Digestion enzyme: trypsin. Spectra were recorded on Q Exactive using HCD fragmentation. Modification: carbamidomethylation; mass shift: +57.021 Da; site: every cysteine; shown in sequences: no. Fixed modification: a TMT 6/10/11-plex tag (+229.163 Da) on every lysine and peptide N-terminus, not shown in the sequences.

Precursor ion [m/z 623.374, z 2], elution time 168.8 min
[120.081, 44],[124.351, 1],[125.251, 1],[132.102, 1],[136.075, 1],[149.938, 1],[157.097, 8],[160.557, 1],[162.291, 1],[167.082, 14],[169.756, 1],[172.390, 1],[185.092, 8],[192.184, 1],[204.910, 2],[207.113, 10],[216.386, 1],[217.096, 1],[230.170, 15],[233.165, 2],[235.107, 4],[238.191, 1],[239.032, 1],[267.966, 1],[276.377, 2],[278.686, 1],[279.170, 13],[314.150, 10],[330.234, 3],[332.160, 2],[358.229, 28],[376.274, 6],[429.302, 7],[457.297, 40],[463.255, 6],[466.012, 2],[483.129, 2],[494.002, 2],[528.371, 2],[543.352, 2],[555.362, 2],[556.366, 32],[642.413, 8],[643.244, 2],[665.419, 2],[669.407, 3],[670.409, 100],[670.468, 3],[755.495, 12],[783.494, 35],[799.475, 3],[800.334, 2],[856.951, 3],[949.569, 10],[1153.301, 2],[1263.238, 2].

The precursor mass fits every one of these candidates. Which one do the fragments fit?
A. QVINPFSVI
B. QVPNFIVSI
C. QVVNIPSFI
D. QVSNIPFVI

C; QVVNIPSFI. Per candidate, the matched b and y ions number 3 for A, 3 for B, 8 for C and 3 for D.

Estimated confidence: confident
Peak annotations: 670.409 -> b4; 120.081 -> Imm-F; 457.297 -> b2; 783.494 -> b5; 556.366 -> b3; 358.229 -> b1; 230.170 -> intact tag; 167.082 -> int. PS-H2O; 279.170 -> y2; 755.495 -> a5; 949.569 -> b7-H2O; 207.113 -> int. SF-CO; 314.150 -> int. PSF-H2O; 642.413 -> a4; 157.097 -> int. PS-CO; 185.092 -> int. PS; 429.302 -> a2; 463.255 -> y4; 235.107 -> int. SF; 330.234 -> a1; 528.371 -> a3; 332.160 -> int. PSF; 217.096 -> int. SF-H2O; 132.102 -> y1